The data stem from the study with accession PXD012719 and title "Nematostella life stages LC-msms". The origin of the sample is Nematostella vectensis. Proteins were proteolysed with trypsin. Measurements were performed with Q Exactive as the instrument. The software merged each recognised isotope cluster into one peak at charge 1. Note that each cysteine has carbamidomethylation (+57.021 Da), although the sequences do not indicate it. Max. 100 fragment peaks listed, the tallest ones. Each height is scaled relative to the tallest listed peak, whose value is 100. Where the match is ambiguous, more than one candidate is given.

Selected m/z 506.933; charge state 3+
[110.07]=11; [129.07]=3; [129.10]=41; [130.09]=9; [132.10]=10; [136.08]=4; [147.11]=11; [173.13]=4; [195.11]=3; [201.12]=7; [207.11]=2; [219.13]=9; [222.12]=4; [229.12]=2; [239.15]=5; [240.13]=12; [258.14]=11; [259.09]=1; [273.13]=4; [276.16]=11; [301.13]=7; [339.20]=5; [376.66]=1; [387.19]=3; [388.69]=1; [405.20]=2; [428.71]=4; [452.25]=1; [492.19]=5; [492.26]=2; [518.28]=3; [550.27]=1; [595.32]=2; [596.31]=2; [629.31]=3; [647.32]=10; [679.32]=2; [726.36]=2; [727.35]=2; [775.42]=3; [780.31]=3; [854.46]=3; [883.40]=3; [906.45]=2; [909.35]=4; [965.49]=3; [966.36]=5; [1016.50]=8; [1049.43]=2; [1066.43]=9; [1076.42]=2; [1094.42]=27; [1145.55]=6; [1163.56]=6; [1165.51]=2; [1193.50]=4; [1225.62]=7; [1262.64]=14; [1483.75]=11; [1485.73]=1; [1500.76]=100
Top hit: QKVEQMKEIEEK [99%]
Modifications: none
Molecular formula: C64H111N17O23S
Calculated monoisotopic mass: 1517.7759 Da
Bonds covered: 9 of 11
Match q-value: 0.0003
From protein: Myosin motor domain-containing protein (NEMVEDRAFT_v1g60683, A7RUF8)
Position in protein: 133-144
Species: Nematostella vectensis
Observed mass: 1517.777 Da
Fragment ions: 129.10 is y1-H2O; 130.09 is y1-NH3; 147.11 is y1; 239.15 is b2-H2O; 240.13 is b2-NH3; 258.14 is y2-H2O; 276.16 is y2; 339.20 is b3-NH3; 387.19 is y3-H2O; 405.20 is y3; 492.26 is b8-H2O++; 518.28 is y4; 595.32 is b5-H2O; 596.31 is b5-NH3; 629.31 is y5-H2O; 647.32 is y5; 726.36 is b6-H2O; 727.35 is b6-NH3; 775.42 is y6; 854.46 is b7-H2O; 906.45 is y7; 1016.50 is y8-H2O; 1145.55 is y9-H2O; 1163.56 is y9; 1225.62 is b10-H2O; 1262.64 is y10